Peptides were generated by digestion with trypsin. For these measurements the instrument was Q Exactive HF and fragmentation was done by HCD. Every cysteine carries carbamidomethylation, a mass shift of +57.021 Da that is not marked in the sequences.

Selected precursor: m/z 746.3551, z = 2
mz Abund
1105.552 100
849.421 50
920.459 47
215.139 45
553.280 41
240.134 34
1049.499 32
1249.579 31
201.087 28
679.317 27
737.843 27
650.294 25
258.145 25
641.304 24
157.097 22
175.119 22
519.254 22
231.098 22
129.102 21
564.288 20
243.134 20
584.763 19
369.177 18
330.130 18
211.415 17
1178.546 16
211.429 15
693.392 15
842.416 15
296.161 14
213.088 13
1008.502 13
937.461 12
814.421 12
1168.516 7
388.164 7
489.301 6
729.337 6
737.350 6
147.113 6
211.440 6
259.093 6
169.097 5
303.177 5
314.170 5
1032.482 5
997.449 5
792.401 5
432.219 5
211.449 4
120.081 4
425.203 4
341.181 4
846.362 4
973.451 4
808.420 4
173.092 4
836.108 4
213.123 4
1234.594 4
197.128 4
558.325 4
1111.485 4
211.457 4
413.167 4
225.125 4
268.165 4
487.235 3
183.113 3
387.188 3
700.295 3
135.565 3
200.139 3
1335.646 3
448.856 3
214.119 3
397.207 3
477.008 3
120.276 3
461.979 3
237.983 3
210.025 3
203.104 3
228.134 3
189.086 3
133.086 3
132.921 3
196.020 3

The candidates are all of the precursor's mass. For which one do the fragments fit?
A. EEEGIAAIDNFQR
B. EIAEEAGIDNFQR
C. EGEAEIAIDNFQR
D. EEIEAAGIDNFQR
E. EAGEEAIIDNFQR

Final answer: B, EIAEEAGIDNFQR. Totals of matched b and y ions: 7 for A, 12 for B, 8 for C, 8 for D and 9 for E.

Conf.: confident
Ion assignments: 175.119 [y1+], 303.177 [y2+], 564.288 [y4+], 679.317 [y5+], 792.401 [y6+], 849.421 [y7+], 920.459 [y8+], 1049.499 [y9+], 1178.546 [y10+], 1249.579 [y11+], 243.134 [b2+], 314.170 [b3+], 1032.482 [y9-NH3+], 225.125 [b2-H2O+], 296.161 [b3-H2O+], 425.203 [b4-H2O+], 215.139 [a2+], 737.350 [precursor-H2O++], 737.843 [precursor-NH3++], 330.130 [int(AEE)], 120.081 [imm F]